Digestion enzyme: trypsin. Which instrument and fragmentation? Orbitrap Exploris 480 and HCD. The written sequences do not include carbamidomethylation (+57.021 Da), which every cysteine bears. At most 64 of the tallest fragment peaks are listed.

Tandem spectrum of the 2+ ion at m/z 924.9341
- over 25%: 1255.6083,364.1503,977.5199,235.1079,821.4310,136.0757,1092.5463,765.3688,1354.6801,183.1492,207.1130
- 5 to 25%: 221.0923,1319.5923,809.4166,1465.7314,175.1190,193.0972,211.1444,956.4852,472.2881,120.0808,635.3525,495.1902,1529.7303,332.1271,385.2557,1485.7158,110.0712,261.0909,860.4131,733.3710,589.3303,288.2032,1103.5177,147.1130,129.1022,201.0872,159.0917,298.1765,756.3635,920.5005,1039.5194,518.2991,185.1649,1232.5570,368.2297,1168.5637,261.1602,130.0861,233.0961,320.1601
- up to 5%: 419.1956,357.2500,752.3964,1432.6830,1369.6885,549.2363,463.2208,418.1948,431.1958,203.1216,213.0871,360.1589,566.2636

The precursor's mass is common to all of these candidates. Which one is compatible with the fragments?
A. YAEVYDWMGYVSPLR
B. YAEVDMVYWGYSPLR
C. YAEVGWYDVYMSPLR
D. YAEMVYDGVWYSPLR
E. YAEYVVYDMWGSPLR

D.

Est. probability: 0.99
Matched peaks: 1255.61 is y10 | 364.15 is b3 | 977.52 is y8 | 235.11 is b2 | 821.43 is y6 | 136.08 is immonium Y | 1092.55 is y9 | 1354.68 is y11 | 183.15 is int. PL-CO | 207.11 is a2 | 175.12 is y1 | 211.14 is int. PL | 472.29 is y4 | 635.35 is y5 | 495.19 is b4 | 332.13 is int. AEM | 385.26 is y3 | 1485.72 is y12 | 261.09 is int. EM | 288.20 is y2 | 201.09 is int. AE | 159.09 is immonium W | 298.18 is int. SPL | 920.50 is y7 | 368.23 is y3-NH3 | 233.10 is int. EM-CO | 431.20 is int. AEMV | 360.16 is int. EMV